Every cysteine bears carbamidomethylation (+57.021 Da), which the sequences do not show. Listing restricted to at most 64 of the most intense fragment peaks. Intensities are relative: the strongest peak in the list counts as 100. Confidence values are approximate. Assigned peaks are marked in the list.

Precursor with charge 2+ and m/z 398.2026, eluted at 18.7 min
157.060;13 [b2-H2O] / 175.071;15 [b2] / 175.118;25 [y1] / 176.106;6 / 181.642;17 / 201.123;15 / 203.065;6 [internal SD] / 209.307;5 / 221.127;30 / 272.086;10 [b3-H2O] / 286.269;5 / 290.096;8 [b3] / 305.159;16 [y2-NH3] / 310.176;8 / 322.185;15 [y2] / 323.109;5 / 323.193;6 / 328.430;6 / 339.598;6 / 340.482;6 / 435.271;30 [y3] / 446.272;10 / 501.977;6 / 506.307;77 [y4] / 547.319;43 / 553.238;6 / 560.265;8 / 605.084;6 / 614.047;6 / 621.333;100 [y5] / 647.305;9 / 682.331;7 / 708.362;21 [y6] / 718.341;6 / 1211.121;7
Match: SSDALFR
Estimated probability: 0.99
Lower-ranked matches: none found
PTMs: none; Precursor mass error: -2.0 ppm; Intensity explained: 59%; Cleavages seen: 6 of 6; From protein: Target of rapamycin complex 1 subunit TCO89 (TCO89, Q08921); Precursor neutral mass: 794.391 Da; Order not fixed by the main ion series: none

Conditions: The sample comes from Saccharomyces cerevisiae. Vacuole isolation from stationary-phase cells; digestion with the Preomics iST kit; label-free DDA on an Orbitrap Eclipse with FAIMS (-45/-65 V); Proteome Discoverer search against UniProt yeast, 1% FDR. Experimental condition: strain: BY4741; material: isolated vacuoles; genotype: vps35 deletion; time: stationary phase. Digestion enzyme: trypsin. The peptide ions were fragmented by HCD; the mass spectrometer was Orbitrap Eclipse.